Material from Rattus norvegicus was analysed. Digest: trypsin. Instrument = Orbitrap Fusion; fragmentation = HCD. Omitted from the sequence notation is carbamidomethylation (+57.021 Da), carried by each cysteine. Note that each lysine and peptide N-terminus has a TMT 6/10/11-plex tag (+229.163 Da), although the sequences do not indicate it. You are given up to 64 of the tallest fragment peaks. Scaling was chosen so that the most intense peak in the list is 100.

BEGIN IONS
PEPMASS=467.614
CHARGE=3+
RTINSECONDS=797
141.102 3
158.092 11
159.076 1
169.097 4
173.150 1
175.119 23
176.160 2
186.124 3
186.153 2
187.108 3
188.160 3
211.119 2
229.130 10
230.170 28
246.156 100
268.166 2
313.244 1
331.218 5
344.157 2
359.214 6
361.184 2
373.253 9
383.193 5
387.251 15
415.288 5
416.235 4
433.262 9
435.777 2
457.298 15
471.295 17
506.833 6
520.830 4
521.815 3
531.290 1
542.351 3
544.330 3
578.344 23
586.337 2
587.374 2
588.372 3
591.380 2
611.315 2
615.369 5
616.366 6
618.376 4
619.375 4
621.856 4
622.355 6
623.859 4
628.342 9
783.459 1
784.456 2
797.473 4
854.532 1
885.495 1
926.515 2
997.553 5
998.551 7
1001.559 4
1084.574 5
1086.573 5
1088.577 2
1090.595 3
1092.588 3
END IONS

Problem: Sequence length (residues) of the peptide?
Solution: The peptide has 9 residues.

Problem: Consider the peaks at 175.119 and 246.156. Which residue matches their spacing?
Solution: Measured gap 71.037 versus residue mass 71.037: a match to alanine (A).

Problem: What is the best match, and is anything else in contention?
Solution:
1. EGKPAVDAR: almost certain

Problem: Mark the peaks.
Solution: [(246.156, "y2"), (230.170, "whole tag"), (175.119, "y1"), (578.344, "b7²⁺"), (471.295, "b5²⁺"), (387.251, "b3²⁺"), (158.092, "y1-NH3"), (229.130, "y2-NH3"), (628.342, "y6"), (359.214, "b1"), (331.218, "a1"), (383.193, "internal-PAVD"), (415.288, "internal-GK"), (520.830, "b6²⁺"), (416.235, "b2"), (169.097, "internal-PA"), (521.815, "y8²⁺"), (141.102, "internal-PA-CO"), (268.166, "internal-PAV"), (344.157, "y3-NH3"), (361.184, "y3"), (611.315, "y6-NH3"), (435.777, "b4²⁺"), (531.290, "y5")]

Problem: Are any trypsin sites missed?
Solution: Missed sites: 0.

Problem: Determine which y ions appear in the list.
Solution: y1, y2, y3, y5, y6 and y8.